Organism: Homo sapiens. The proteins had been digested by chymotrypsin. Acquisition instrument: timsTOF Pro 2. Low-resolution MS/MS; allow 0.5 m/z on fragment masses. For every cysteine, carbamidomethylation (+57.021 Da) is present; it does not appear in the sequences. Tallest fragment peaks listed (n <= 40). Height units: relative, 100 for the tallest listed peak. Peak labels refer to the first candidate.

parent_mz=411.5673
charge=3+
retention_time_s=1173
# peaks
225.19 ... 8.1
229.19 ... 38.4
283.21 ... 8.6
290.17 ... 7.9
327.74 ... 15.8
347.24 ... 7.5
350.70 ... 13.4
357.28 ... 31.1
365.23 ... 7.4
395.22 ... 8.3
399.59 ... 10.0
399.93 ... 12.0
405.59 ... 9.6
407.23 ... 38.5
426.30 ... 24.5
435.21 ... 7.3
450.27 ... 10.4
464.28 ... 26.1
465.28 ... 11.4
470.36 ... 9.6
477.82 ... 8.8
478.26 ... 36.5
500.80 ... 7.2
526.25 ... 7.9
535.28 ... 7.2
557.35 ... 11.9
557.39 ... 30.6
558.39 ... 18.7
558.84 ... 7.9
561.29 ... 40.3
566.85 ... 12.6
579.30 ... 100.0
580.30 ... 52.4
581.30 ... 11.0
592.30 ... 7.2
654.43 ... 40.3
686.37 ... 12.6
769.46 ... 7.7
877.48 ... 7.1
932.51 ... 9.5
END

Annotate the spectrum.
- y(2) +PL, 229.19
- y(3) +K, 357.28
- y(4) +L, 470.36
- y(5) +S, 557.39
- y(6) +P, 654.43
- y(6)++, 327.74
- y(7) +D, 769.46
- y(8) +Y, 932.51
- b(4), 464.28
- b(5) +D, 579.30
- b(5)++, 290.17
- b(3)-H2O, 283.21
- b(5)-H2O, 561.29
- p-H2O+++, 405.59

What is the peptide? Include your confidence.
#1 TAKYDPSLKPL | 99%

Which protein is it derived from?
Carbonic anhydrase 2 (CA2, P00918), residues 37 to 47.

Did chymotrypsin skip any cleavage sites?
The number of missed sites is 2: after Y4 and L8.

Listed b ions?
b4 and b5.

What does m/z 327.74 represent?
The ion y(6)++ accounts for m/z 327.74: the last 6 residues (PSLKPL), charge 2+.